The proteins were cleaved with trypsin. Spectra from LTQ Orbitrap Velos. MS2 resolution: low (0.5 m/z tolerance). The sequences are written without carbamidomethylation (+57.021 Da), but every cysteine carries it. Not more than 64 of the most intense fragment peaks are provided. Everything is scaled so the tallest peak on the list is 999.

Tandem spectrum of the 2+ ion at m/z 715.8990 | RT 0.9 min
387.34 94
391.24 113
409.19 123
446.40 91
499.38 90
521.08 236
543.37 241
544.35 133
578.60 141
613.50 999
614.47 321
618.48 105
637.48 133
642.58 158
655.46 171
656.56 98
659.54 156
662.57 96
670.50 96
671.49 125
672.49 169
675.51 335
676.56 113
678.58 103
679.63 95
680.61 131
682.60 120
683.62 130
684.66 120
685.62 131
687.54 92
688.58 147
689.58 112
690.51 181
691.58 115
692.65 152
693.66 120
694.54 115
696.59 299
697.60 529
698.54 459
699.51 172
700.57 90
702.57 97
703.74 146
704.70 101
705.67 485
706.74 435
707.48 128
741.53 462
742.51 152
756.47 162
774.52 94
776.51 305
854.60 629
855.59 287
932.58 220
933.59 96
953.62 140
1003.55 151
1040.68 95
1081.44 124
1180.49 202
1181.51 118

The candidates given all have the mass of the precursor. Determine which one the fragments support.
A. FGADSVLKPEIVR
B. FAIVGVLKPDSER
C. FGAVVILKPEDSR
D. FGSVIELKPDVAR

A, sequence FGADSVLKPEIVR. The b and y ion matches total 11 for A, 5 for B, 4 for C and 7 for D.

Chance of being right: 99%
Ions assigned: y5 = 613.50; y7 = 854.60; y6 = 741.53; y5 isotope = 614.47; y7 isotope = 855.59; y9 2+ = 521.08; b7 = 690.51; b7-H2O = 672.49; y12 2+ = 642.58; y6 isotope = 742.51; y10 2+ = 578.60; y8 = 953.62; b4 = 391.24; y9 = 1040.68; y3 = 387.34; y4-NH3 = 499.38